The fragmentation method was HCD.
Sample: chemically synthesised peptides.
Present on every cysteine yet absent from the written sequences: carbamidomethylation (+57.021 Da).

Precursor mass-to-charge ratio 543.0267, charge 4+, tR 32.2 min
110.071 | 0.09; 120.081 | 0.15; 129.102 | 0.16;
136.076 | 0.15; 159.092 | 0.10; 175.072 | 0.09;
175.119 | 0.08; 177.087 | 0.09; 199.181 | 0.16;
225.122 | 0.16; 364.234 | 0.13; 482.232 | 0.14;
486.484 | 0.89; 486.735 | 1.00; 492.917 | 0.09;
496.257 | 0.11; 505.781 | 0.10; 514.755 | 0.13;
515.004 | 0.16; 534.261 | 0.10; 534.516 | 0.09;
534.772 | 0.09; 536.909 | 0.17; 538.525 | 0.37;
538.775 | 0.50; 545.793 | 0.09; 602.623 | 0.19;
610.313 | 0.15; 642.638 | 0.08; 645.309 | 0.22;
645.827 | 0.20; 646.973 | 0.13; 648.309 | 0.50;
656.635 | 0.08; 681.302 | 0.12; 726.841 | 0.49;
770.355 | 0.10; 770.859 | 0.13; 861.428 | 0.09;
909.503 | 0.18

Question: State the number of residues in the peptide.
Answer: Residue count: 18.

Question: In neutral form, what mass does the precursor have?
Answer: 2168.078 Da = 4 × (m/z − 1.00728).

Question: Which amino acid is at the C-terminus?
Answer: The residue is arginine (R).

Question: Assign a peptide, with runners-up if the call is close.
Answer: LLHAEEWAEVKELGDHHR
Estimated confidence: very strong, 99%
Lower-ranked matches: none close

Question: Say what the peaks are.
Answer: y1 +R (175.119), y3^2 +HH (225.122), y8^2 (496.257), y9^2 +V (545.793), y10^2 +E (610.313), y11^2 +A (645.827), y12^3 +W (492.917), y15^3 +AEE (602.623), y16^3 +H (648.309), y16^4 (486.484), y17^4 +L (514.755), b3 +LLH (364.234), b7-H2O (861.428), a2 (199.181), precursor-H2O^4 (538.525), H immonium (110.071), W immonium (159.092), y16^4 M+1 (486.735), y17^4 M+1 (515.004), precursor-H2O^4 M+1 (538.775)